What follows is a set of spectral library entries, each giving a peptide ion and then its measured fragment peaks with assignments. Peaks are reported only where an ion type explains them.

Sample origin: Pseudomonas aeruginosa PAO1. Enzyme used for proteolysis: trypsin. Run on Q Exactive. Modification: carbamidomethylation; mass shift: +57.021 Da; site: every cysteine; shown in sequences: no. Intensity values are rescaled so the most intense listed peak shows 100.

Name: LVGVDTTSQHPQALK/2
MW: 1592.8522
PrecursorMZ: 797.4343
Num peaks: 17
129.102 31 y1-H2O
130.086 10 y1-NH3
147.113 14 y1
185.165 100 a2
213.159 53 b2
270.181 65 b3
297.155 8 int PQA
556.348 92 y5
613.315 10 y11 2+
691.359 37 y13 2+
693.407 30 y6
908.503 25 y8
1009.543 23 y9
1010.545 26 y9 isotope
1110.586 14 y10
1225.621 77 y11
1381.700 42 y13
Match confidence: 99%

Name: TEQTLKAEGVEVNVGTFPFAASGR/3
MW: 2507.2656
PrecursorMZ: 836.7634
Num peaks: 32
186.123 6 int VN-CO
203.101 5 a2
214.118 11 int VN
231.096 8 b2
319.173 4 y3
353.186 9 y7 2+
359.155 5 b3
390.209 6 y4
460.201 5 b4
461.249 7 y5
529.277 4 b10 2+
555.276 6 b5-H2O
573.285 7 b5
593.798 12 b11 2+
608.312 6 y6
700.353 6 b13 2+
705.366 75 y7
749.888 8 b14 2+
772.417 4 b7
852.433 21 y8
901.460 9 b8
953.479 20 y9
958.487 6 b9
992.493 13 y10-H2O
1010.503 100 y10
1057.549 14 b10
1109.570 14 y11
1186.593 21 b11
1206.590 4 y12-NH3
1223.609 16 y12
1285.663 8 b12
1399.707 7 b13
Match confidence: 99%

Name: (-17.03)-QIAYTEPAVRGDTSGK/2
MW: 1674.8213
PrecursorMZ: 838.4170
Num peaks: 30
129.102 8 y1-H2O
136.076 64 imm Y
204.134 10 y2
247.107 7 int YT-H2O
265.117 6 int YT
291.166 6 y3
296.160 10 b3
392.213 15 y4
431.230 16 a4
459.222 12 b4
494.263 21 y10 2+
542.261 27 b5-H2O
558.785 5 y11 2+
560.270 19 b5
609.310 16 y12 2+
671.303 7 b6-H2O
690.840 12 y13 2+
717.356 8 y14-H2O 2+
717.856 8 y14-H2O 2+ isotope
720.361 11 y7
726.362 7 y14 2+
819.425 6 y8
829.416 13 precursor-H2O 2+
969.514 9 y10-H2O
970.502 7 y10-NH3
987.520 100 y10
1116.566 25 y11
1217.612 38 y12
1284.616 16 b12
1472.691 7 b14
Match confidence: 99%

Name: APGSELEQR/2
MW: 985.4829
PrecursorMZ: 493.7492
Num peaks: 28
70.066 61 imm P
127.087 4 int PG-CO
141.102 33 a2
155.082 12 int PG
158.092 1 y1-NH3
169.097 16 b2
175.119 7 y1
226.118 5 b3
242.113 6 int PGS
285.158 1 a4
286.151 2 y2-NH3
295.140 1 b4-H2O
303.177 16 y2
313.151 2 b4
371.155 4 int PGSE
400.697 2 y7-H2O 2+
432.221 9 y3
449.225 13 y8-H2O 2+
458.230 100 y8 2+
484.241 1 int PGSEL
484.744 2 precursor-H2O 2+
545.305 11 y4
613.287 2 int PGSELE
674.348 9 y5
761.379 13 y6
800.387 3 y7-H2O
818.401 43 y7
915.454 3 y8
Match confidence: 99%

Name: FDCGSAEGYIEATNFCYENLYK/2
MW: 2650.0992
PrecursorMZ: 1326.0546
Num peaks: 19
218.057 13 int CG
305.091 21 int CGS
310.174 21 y2
423.133 13 b3
537.302 22 y4
567.182 16 b5
666.344 17 y5
824.293 15 b8
829.405 14 y6
969.336 16 b9-H2O
989.440 41 y7
1136.510 20 y8
1250.552 22 y9
1351.599 51 y10
1422.642 58 y11
1551.671 70 y12
1552.684 100 y12 isotope
1664.751 54 y13
1884.877 25 y15
Match confidence: 99%